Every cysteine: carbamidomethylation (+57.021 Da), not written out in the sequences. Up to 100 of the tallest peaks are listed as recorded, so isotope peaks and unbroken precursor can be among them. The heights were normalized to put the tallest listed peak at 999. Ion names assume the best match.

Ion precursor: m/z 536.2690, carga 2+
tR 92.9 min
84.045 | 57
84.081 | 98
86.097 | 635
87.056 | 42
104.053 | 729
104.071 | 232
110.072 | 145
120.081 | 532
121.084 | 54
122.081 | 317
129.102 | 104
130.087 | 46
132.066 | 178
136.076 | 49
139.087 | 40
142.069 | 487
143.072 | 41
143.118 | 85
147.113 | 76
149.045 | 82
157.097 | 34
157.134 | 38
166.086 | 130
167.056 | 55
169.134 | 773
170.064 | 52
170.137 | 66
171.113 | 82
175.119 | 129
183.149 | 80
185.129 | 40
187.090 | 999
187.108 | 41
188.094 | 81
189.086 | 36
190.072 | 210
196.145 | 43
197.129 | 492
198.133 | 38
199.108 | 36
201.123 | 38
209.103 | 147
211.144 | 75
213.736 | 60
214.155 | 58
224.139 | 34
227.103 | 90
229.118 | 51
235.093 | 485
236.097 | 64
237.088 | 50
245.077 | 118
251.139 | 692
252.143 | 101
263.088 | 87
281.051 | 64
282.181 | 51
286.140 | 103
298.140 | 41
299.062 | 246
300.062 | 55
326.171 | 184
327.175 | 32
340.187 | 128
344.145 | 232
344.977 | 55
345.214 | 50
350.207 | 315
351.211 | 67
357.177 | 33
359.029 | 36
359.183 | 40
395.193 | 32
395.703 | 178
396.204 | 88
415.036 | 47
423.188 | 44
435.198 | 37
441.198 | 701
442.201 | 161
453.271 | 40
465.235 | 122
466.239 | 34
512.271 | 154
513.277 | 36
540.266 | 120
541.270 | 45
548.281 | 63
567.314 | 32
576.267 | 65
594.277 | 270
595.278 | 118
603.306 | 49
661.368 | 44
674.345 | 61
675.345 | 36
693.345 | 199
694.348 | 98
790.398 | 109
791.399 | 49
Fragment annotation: 166.086 [y_1+]; 209.103 [b_2+]; 435.198 [b_4+]; 548.281 [b_5+]; 661.368 [b_6+]; 84.045 [immonium E-H2O]; 86.097 [immonium L/I]; 87.056 [immonium N]; 104.053 [immonium M]; 110.072 [immonium H]; 120.081 [immonium F]; 121.084 [immonium F iso1]
Top candidate: AHPELLNMF
Certainty: 0.45
Not ruled out: something unlisted (prob. 0.55)
Measured neutral mass: 1070.523 Da

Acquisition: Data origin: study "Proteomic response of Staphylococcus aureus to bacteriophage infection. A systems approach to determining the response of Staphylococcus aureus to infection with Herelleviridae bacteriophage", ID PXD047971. The sample under study is from Staphylococcus aureus. Sample details: strain: SA191REV (sequence type 239); material: cells; medium: LB. The proteins were cleaved with trypsin. The mass spectrometer was Q Exactive HF.